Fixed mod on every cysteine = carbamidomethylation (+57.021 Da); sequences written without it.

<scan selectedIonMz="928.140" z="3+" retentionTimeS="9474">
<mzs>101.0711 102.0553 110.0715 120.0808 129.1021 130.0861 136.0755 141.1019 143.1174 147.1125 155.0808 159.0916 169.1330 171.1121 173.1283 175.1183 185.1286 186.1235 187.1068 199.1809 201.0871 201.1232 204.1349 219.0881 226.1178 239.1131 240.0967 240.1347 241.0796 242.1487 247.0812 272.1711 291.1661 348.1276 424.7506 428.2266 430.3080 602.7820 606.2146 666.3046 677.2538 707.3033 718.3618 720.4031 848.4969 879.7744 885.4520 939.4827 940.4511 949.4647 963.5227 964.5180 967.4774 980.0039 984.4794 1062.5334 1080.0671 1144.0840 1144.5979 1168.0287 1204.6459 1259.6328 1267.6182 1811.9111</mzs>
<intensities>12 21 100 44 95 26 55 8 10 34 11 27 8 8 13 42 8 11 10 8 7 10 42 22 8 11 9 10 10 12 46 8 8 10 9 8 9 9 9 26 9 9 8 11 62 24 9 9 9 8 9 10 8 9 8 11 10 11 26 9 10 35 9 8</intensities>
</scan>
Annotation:
m/z 147.11: y1 +K
m/z 204.13: y2 +G
m/z 430.31: y4 +LL
m/z 848.50: y7 +FRD
m/z 424.75: y7²⁺
m/z 963.52: y8 +D
m/z 1204.65: y10 +QL
m/z 1144.08: y19²⁺
m/z 885.45: y22³⁺ +HTE
m/z 129.10: y1-H2O
m/z 130.09: y1-NH3
m/z 186.12: y2-H2O
m/z 187.11: y2-NH3
m/z 240.10: b4-NH3²⁺
m/z 602.78: b10-NH3²⁺
m/z 101.07: a1
m/z 102.06: imm E
m/z 110.07: imm H
m/z 120.08: imm F
m/z 964.52: y8 isotope
Top hit: QHTEEAIRQQEVEQLDFRDLLGK (90%)
Modifications: none
Molecular formula: C119H192N36O41
Bond coverage: 8 of 22
Protein match: Myosin light chain kinase, smooth muscle (MYLK, Q15746)
Neutral mass: 2781.398 Da

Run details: Biological source: Homo sapiens. Digestion of the proteins employed trypsin. Acquired with HCD fragmentation.